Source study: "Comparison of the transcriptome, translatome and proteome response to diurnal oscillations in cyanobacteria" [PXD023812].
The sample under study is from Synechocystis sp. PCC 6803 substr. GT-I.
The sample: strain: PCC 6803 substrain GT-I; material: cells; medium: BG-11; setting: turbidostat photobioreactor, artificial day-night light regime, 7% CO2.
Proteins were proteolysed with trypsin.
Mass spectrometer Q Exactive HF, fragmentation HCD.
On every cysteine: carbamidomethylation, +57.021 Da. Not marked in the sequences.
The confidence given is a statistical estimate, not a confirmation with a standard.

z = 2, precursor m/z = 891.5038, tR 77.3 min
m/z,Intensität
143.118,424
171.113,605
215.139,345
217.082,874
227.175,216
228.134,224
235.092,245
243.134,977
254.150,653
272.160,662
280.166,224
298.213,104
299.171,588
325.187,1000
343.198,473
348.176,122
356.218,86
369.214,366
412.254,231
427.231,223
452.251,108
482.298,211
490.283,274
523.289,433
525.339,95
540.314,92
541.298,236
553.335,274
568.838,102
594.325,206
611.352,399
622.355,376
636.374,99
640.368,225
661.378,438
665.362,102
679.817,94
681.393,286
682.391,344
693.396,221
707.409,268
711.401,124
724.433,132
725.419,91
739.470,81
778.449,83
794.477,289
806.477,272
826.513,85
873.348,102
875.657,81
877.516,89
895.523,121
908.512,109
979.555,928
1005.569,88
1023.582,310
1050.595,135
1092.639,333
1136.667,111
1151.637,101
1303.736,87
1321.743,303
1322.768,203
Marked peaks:
235.09: y2+ +ES
348.18: y3+ +L
171.11: b2+ +AV
272.16: b3+ +T
343.20: b4+ +A
541.30: b6+ +PT
640.37: b7+ +V
711.40: b8+ +A
895.52: b10+ +LA
1023.58: b11+ +Q
1136.67: b12+ +I
1321.74: b14+ +NA
217.08: y2-H2O+
254.15: b3-H2O+
325.19: b4-H2O+
523.29: b6-H2O+
622.36: b7-H2O+
693.40: b8-H2O+
806.48: b9-H2O+
877.52: b10-H2O+
1005.57: b11-H2O+
1303.74: b14-H2O+
143.12: a2+
215.14: internal-LE-CO
227.18: internal-LL
228.13: internal-IN
243.13: internal-LE
298.21: internal-ALL
299.17: internal-INA
356.22: internal-LLE
369.21: internal-VTAP
412.25: internal-INAL
427.23: internal-AQIN
482.30: internal-PTVAL
553.34: internal-PTVALA
Top candidate: AVTAPTVALAQINALLES, confident, 99%
Mods: none
Theoretical neutral mass: 1780.9935 Da
Error: -0.2 ppm
Explained intensity: 67%
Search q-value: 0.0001
Protein: Ribosomal RNA small subunit methyltransferase E (rsmE, P72667)
Residues: 286-303
Protein's organism: Synechocystis sp.
Measured neutral mass: 1780.993 Da